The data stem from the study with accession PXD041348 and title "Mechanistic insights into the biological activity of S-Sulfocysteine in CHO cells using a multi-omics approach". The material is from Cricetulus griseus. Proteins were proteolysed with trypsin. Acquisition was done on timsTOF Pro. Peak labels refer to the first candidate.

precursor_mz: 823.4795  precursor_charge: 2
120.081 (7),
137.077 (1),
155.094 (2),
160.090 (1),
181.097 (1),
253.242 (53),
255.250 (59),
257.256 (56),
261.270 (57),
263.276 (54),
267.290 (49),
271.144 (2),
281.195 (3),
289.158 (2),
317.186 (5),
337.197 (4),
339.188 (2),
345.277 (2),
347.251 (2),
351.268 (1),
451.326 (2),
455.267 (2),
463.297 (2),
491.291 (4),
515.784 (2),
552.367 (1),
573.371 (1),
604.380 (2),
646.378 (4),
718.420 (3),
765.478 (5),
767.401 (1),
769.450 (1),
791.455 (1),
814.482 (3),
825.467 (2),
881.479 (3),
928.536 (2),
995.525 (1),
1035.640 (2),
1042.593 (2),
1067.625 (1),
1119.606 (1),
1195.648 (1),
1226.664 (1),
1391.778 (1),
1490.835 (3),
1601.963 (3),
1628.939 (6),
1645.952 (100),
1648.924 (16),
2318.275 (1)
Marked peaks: y1+ = 451.326, y2+ = 552.367, y5+ = 765.478, y6+ = 928.536, y7+ = 1042.593, b1+ = 491.291, b2+ = 604.380, b3+ = 718.420, b4+ = 881.479, b6+ = 995.525, b8+ = 1195.648, a1+ = 463.297, prec-H2O++ = 814.482, prec+ = 1645.952
What it could be:
1. (tmtpro)-WLNYGGVTK(tmtpro)	0.90
Calculated monoisotopic mass: 1644.9485 Da; Precursor mass error: -2.4 ppm; Explained intensity: 24%; Precursor neutral mass: 1644.944 Da